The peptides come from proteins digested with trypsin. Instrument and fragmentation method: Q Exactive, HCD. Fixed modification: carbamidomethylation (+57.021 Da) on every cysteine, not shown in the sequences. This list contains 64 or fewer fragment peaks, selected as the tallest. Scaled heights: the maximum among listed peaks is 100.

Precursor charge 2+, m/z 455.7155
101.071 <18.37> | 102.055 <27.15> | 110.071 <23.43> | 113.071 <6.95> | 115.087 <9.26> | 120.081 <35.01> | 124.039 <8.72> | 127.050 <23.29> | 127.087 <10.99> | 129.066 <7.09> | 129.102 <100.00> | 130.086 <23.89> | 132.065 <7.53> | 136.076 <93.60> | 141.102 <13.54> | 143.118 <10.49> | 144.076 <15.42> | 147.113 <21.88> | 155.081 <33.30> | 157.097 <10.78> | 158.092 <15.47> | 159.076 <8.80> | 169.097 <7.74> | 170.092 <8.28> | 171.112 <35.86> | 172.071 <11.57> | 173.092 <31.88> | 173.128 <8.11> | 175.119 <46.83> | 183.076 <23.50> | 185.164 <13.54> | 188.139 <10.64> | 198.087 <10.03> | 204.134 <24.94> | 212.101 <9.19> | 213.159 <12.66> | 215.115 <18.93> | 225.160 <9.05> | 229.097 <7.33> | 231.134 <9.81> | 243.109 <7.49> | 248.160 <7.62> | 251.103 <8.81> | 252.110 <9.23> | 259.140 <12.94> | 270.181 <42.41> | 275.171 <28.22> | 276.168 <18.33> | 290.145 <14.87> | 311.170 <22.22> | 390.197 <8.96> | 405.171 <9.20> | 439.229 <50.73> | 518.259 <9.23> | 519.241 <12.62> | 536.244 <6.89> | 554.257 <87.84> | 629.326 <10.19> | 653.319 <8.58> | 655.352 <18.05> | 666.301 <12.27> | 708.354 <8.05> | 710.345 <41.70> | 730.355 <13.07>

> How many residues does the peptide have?
Its length is 8 residues.

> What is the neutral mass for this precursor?
Multiplying (m/z − 1.00728) by 2 gives a neutral mass of 909.416 Da.

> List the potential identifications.
* EAGVDYTR, near certain

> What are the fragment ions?
175.119 → y1
276.168 → y2
439.229 → y3
554.257 → y4
653.319 → y5
710.345 → y6
158.092 → y1-NH3
259.140 → y2-NH3
536.244 → y4-H2O
183.076 → b2-H2O
102.055 → a1
173.092 → a2
136.076 → imm. Y